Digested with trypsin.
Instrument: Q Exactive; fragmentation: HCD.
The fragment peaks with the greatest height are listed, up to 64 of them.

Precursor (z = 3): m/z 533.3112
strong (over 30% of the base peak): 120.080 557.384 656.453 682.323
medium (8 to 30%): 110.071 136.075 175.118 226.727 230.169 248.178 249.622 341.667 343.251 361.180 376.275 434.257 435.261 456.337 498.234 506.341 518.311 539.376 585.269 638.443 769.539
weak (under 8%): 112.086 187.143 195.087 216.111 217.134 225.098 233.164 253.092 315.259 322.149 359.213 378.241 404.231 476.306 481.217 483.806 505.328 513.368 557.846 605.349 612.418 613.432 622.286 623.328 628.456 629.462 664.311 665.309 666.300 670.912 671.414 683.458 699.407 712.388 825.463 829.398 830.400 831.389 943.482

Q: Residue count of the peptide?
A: The peptide is 12 residues long.

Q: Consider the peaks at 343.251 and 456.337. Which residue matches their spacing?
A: For a gap of 113.086, the match is leucine or isoleucine (L/I), with residue mass 113.084.

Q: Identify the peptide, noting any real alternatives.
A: [+229.1629]-LITVLFPSHGER
Est. probability: 99%

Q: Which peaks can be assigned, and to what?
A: 175.118 -> y1 | 361.180 -> y3 | 498.234 -> y4 | 249.622 -> y4(2+) | 585.269 -> y5 | 682.323 -> y6 | 341.667 -> y6(2+) | 829.398 -> y7 | 343.251 -> b1 | 456.337 -> b2 | 557.384 -> b3 | 656.453 -> b4 | 769.539 -> b5 | 481.217 -> y4-17 | 664.311 -> y6-18 | 665.309 -> y6-17 | 539.376 -> b3-18 | 638.443 -> b4-18 | 315.259 -> a1 | 628.456 -> a4 | 195.087 -> int. HG | 225.098 -> int. SH | 322.149 -> int. PSH | 110.071 -> imm H | 112.086 -> imm R-17 | 120.080 -> imm F | 230.169 -> whole tag

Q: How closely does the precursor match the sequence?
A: From the calculated m/z, 533.3136, an error of -4.6 ppm follows.